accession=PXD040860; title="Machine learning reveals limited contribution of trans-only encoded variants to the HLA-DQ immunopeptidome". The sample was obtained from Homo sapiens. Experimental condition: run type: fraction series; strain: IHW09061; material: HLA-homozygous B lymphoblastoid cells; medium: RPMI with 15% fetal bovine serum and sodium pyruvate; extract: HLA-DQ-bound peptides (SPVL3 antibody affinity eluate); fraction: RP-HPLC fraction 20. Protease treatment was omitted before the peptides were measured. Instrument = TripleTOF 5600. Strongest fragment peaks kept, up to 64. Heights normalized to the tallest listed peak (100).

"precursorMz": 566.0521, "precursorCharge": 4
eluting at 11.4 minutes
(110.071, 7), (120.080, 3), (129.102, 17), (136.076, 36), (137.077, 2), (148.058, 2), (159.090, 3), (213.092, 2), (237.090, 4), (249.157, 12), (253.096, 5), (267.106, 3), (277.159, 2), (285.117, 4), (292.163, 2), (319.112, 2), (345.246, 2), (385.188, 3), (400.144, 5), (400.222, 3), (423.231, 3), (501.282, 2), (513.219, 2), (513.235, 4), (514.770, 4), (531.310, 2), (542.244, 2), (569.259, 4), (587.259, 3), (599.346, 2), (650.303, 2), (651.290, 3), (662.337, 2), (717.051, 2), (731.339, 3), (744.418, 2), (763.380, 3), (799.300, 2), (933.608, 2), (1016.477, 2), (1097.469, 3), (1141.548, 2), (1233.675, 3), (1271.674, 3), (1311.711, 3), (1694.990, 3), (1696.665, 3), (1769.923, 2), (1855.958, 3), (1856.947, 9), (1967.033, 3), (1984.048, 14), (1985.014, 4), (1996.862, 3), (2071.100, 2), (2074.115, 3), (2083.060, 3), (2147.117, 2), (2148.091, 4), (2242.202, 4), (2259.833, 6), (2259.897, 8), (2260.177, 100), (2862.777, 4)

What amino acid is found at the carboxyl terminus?
E, glutamate.

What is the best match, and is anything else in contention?
LYKSLQAWKDHKLHIDHE (secure, 99%)

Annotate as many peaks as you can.
136.076 (Y immonium), 249.157 (a2), 1856.947 (y15), 110.071 (H immonium), 400.144 (y3), 513.235 (y4), 2148.091 (y17), 514.770 (y8²⁺), 285.117 (y2), 1985.014 (y16), 1967.033 (y16-H2O), 267.106 (y2-H2O), 159.090 (W immonium), 400.222 (int SLQA), 1271.674 (y10), 1233.675 (b10), 763.380 (y6), 277.159 (b2), 1769.923 (y14), 650.303 (y5), 148.058 (y1), 662.337 (y16³⁺), 137.077 (Y immonium M+1)

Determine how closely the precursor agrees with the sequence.
m/z (calc) = 566.0511; error = +1.8 ppm.

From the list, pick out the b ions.
b2 and b10.

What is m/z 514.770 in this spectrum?
Ion y8²⁺ is the peak at m/z 514.770: the last 8 residues (HKLHIDHE), charge 2+.

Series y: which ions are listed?
y1, y2, y3, y4, y5, y6, y8, y10, y14, y15, y16 and y17.